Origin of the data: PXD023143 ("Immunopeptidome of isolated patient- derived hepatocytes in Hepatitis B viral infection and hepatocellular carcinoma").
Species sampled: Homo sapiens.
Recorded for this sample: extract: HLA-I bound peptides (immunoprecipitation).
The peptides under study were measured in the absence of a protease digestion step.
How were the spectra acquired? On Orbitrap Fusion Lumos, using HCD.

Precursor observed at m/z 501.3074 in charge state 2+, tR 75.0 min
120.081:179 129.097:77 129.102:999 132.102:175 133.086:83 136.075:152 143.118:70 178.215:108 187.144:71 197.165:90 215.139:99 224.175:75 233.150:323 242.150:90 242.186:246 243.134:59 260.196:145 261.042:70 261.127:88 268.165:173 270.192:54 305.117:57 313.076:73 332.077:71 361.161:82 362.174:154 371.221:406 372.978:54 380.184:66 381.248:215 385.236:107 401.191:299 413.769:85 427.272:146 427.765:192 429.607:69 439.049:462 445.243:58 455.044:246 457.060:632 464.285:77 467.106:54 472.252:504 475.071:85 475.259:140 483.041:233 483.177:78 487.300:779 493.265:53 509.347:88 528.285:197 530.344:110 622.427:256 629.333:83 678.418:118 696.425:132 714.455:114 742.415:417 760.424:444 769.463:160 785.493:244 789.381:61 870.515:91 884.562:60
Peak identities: 132.102 = y1, 215.139 = y2-H2O, 224.175 = b2-H2O, 233.150 = y2, 242.186 = b2, 268.165 = int. LPG, 362.174 = y3-H2O, 380.184 = y3, 381.248 = int. LPGL, 385.236 = b7(2+), 475.259 = y4-H2O, 493.265 = y4, 509.347 = b5, 528.285 = int. PGLLM[+15.9949], 622.427 = b6, 629.333 = int. PGLLM[+15.9949]T, 696.425 = y7-CH4SO, 742.415 = y7-H2O, 760.424 = y7, 769.463 = b7, 870.515 = b8
Ranked matches:
#1 KLPGLLM[+15.9949]TI, 0.99
PTMs: oxidation on M7; Theoretical neutral mass: 1000.5991 Da; Precursor error: +1.2 ppm; Bonds covered: 5 of 8; Stretches of unproven order: K1-L2, P3-L5